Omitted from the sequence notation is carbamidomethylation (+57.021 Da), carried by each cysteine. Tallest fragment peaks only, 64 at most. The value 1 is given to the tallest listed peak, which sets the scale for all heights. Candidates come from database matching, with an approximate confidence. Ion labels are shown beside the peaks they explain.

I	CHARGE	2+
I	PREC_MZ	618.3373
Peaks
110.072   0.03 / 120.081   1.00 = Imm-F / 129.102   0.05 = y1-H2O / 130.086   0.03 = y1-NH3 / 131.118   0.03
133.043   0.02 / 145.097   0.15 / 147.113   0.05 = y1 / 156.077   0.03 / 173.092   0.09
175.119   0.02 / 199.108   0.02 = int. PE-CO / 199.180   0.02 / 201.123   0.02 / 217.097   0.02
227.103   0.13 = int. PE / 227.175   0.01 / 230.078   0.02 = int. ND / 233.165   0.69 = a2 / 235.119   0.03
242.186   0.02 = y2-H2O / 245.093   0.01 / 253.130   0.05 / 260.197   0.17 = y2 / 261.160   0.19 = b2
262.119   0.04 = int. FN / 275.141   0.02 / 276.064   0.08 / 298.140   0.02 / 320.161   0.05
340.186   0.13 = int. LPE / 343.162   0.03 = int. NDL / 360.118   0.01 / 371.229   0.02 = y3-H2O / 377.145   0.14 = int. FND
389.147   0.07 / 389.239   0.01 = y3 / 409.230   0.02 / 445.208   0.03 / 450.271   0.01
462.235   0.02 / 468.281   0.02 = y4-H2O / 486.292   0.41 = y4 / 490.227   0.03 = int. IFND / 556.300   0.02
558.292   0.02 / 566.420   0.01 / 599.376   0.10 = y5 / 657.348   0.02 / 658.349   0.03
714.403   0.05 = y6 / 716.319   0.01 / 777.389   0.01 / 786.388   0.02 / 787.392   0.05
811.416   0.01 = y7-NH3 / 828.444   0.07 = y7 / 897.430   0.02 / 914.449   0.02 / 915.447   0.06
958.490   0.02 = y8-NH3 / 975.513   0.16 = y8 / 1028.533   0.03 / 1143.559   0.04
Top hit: FIFNDLPELK
Confidence: 0.99
Mods: none | Chemical formula: C60H90N12O16 | Monoisotopic mass: 1234.6598 Da | Precursor mass error: +0.2 ppm | Explained intensity: 74%

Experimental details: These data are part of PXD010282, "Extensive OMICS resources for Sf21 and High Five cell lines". Species listed for the study: Spodoptera frugiperda and Trichoplusia ni. Enzymatic digestion was performed using trypsin. Fragments with a clear isotope pattern were recalculated as singly charged ions.